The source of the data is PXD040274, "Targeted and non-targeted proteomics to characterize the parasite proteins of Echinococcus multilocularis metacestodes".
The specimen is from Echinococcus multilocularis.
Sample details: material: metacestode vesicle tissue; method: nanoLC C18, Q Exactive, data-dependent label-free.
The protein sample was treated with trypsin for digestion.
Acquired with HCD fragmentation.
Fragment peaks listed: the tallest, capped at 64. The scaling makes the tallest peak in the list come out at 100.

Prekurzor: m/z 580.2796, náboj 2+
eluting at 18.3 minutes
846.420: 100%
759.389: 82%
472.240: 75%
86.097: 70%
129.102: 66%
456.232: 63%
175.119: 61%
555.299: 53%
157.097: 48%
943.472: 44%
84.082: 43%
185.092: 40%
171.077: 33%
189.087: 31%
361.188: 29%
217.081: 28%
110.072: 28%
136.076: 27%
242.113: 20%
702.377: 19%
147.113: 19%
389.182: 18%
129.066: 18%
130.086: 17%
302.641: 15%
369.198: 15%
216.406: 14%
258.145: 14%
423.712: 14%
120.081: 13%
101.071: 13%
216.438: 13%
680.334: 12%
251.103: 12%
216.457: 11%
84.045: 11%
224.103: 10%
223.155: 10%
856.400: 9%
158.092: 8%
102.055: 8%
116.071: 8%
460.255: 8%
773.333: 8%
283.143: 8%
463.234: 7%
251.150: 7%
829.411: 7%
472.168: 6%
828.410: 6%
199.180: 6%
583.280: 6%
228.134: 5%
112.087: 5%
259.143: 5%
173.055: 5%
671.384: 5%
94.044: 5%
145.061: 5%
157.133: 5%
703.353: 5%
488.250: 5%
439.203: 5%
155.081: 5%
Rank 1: TDPSGFVSGHR (confidence 99%)
PTMs: none | Elemental formula: C49H74N16O17 | Theoretical neutral mass: 1158.5418 Da | Precursor error: +2.5 ppm | Explained intensity: 57% | Protein: Proteasome subunit alpha type-6 (EmuJ_000877400, A0A068YCY5) | Protein's organism: Echinococcus multilocularis | Stretches of unproven order: T1-D2, G5-F6, G9-H10
Peak labels: 110.072 [H immonium] | 112.087 [R-NH3 immonium] | 120.081 [F immonium] | 145.061 [internal SG] | 157.097 [internal PS-CO] | 158.092 [y1-NH3] | 175.119 [y1] | 185.092 [internal PS] | 189.087 [a2] | 217.081 [b2] | 224.103 [internal PSG-H2O] | 242.113 [internal PSG] | 369.198 [y3] | 389.182 [internal PSGF] | 423.712 [y8++] | 439.203 [y4-NH3] | 456.232 [y4] | 463.234 [y9-H2O++] | 472.240 [y9++] | 488.250 [internal PSGFV] | 555.299 [y5] | 759.389 [y7] | 828.410 [y8-H2O] | 846.420 [y8] | 943.472 [y9]